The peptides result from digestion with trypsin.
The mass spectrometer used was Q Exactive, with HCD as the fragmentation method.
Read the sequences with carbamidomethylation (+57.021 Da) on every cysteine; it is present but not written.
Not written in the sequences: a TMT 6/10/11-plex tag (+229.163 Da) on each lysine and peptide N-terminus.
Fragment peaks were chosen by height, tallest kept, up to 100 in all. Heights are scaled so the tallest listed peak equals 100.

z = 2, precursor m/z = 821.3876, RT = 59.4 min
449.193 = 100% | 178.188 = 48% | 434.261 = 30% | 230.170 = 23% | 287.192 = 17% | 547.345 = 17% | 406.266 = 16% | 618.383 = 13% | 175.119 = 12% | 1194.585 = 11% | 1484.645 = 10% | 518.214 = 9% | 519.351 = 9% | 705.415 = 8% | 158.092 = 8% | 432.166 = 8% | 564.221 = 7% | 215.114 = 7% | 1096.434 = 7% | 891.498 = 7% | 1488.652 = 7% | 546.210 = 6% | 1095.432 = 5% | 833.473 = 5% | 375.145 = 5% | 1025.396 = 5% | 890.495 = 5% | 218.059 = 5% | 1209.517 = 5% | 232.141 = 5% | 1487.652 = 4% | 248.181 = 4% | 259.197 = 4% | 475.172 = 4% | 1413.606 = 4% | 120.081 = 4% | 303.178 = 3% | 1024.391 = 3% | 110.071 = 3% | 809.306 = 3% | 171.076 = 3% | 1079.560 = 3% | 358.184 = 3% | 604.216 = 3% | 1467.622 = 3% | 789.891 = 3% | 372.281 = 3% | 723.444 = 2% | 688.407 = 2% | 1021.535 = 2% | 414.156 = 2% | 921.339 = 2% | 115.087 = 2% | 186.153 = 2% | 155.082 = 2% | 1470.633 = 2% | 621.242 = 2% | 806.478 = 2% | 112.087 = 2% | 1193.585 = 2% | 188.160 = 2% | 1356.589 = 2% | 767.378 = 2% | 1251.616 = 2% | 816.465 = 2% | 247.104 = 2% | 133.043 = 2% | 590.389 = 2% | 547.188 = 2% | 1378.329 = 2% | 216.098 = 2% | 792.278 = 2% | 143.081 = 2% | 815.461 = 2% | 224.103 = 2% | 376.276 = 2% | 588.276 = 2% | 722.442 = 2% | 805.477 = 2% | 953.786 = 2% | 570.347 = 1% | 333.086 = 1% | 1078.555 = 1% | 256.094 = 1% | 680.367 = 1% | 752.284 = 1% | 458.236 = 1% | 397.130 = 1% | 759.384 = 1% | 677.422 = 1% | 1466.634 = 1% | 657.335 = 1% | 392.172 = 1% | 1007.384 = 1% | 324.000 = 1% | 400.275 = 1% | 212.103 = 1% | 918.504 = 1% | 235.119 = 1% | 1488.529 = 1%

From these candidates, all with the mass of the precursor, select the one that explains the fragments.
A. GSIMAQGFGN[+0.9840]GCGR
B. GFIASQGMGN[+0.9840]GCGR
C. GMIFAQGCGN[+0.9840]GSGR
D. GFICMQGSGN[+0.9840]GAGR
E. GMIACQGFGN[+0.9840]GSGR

The peptide is GFIASQGMGN[+0.9840]GCGR (B). The counts of b and y ions that match are 10 for A, 20 for B, 3 for C, 7 for D and 3 for E.

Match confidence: 99%
Peaks accounted for: 112.09: imm. R-NH3; 120.08: imm. F; 133.04: imm. C(cam); 158.09: y1-NH3; 175.12: y1; 215.11: y2-NH3; 216.10: int(SQ); 218.06: int(GC); 230.17: intact tag; 232.14: y2; 259.20: a1; 287.19: b1; 333.09: int(N[+0.9840]GC); 375.15: y3-NH3; 392.17: y3; 406.27: a2; 432.17: y4-NH3; 434.26: b2; 449.19: y4; 519.35: a3; 547.19: y5-NH3; 547.35: b3; 564.22: y5; 590.39: a4; 604.22: y6-NH3; 618.38: b4; 621.24: y6; 677.42: a5; 705.42: b5; 752.28: y7; 792.28: y8-NH3; 805.48: a6; 809.31: y8; 815.46: b6-H2O; 833.47: b6; 890.50: b7; 1021.54: b8; 1024.39: y10; 1078.56: b9; 1095.43: y11; 1096.43: y11 13C; 1193.59: b10